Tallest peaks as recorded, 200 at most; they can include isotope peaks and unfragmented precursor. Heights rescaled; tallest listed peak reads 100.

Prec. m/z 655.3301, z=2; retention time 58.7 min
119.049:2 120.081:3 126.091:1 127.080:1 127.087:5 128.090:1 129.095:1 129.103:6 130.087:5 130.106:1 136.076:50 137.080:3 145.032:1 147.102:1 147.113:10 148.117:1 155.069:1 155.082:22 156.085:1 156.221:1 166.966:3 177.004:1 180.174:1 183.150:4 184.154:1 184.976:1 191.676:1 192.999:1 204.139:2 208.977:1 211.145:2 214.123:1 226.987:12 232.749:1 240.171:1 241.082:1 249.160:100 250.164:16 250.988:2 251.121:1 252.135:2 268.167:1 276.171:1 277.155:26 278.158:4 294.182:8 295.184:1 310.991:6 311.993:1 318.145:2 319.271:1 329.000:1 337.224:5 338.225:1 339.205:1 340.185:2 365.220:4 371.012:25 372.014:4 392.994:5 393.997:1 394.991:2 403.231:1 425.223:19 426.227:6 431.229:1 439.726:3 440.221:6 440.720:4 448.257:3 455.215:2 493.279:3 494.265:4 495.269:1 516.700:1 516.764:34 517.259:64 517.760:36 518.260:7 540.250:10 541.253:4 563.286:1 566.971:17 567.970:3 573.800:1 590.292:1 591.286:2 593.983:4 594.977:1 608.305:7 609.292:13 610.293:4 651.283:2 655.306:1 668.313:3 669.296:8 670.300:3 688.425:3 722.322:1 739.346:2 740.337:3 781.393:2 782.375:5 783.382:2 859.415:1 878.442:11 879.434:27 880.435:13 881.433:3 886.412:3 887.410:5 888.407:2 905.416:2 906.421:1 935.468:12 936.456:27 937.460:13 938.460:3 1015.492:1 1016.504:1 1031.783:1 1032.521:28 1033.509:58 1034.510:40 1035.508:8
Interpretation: YLPGPLQ(deam)DMFK
Confidence: firm
Molecular formula: C62H92N12O17S
Monoisotopic mass: 1308.6424 Da
Explained intensity: 74%
From protein: Complexin-2 (CPLX2, Q6PUV4)
Location: 123-133
Species: Homo sapiens
Observed mass: 1308.646 Da
Residues whose order the peaks leave open: none
Explained peaks:
120.081	F immonium
127.087	internal PG-CO
128.090	internal PG-CO 13C
129.103	y1-H2O+
130.087	y1-NH3+
130.106	y1-H2O+ 13C
136.076	Y immonium
137.080	Y immonium 13C
147.113	y1+
148.117	y1+ 13C
155.082	internal PG
156.085	internal PG 13C
183.150	internal LP-CO
184.154	internal LP-CO 13C
211.145	internal LP
249.160	a2+
250.164	a2+ 13C
252.135	internal PGP
268.167	internal LPG
276.171	y2-H2O+
277.155	b2+
278.158	b2+ 13C
294.182	y2+
295.184	y2+ 13C
340.185	internal PLQ(deam)
365.220	internal LPGP
425.223	y3+
426.227	y3+ 13C
431.229	b4+
440.221	y7++
440.720	y7++ 13C
455.215	internal PLQ(deam)D
494.265	internal PGPLQ(deam)
495.269	internal PGPLQ(deam) 13C
517.259	y9++
517.760	y9++ 13C
518.260	y9++ 13C2
540.250	y4+
541.253	y4+ 13C
573.800	y10++
609.292	internal PGPLQ(deam)D
610.293	internal PGPLQ(deam)D 13C
651.283	y5-H2O+
669.296	y5+
670.300	y5+ 13C
782.375	y6+
783.382	y6+ 13C
879.434	y7+
880.435	y7+ 13C
881.433	y7+ 13C2
936.456	y8+
937.460	y8+ 13C
938.460	y8+ 13C2
1015.492	y9-H2O+
1016.504	y9-H2O+ 13C
1033.509	y9+
1034.510	y9+ 13C
1035.508	y9+ 13C2

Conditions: Taxon: Homo sapiens. Enzyme used for proteolysis: trypsin. Fragmentation by HCD.